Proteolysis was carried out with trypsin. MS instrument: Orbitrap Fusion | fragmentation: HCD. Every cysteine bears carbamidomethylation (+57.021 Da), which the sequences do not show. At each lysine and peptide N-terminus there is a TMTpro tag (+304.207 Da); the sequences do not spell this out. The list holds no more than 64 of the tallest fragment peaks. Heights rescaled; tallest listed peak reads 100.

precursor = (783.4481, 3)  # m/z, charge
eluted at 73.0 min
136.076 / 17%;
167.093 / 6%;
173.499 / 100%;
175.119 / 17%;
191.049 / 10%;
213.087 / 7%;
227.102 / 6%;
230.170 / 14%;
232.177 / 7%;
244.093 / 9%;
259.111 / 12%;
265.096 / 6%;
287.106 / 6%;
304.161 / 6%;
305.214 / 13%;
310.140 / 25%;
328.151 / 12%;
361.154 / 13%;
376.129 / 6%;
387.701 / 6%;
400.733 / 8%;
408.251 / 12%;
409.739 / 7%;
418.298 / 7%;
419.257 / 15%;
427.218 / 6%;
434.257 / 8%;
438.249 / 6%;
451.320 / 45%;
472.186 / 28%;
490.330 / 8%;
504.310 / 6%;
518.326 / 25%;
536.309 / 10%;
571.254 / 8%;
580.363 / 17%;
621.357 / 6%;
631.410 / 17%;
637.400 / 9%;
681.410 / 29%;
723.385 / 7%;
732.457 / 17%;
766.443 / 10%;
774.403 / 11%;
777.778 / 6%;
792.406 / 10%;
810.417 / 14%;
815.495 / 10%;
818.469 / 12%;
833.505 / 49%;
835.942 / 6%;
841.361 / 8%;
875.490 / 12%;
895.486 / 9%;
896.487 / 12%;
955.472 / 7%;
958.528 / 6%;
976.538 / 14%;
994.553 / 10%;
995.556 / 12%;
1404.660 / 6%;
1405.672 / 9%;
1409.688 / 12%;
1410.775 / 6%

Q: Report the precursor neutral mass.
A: The calculation (m/z − 1.00728) × 3 returns 2347.322 Da.

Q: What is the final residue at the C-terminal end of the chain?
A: K = lysine.

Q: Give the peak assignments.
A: 451.320 [y1] | 580.363 [y2] | 681.410 [y3] | 818.469 [y4] | 409.739 [y4++] | 875.490 [y5] | 438.249 [y5++] | 976.538 [y6] | 419.257 [b1] | 518.326 [b2] | 631.410 [b3] | 732.457 [b4] | 833.505 [b5] | 400.733 [y4-H2O++] | 958.528 [y6-H2O] | 536.309 [y7-H2O++] | 815.495 [b5-H2O] | 490.330 [a2] | 777.778 [p-NH3+++] | 310.140 [int. TPE-H2O] | 328.151 [int. TPE] | 427.218 [int. PETV] | 305.214 [tag ion]

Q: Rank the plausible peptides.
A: NVLTTPETVLTGHTEK (99%)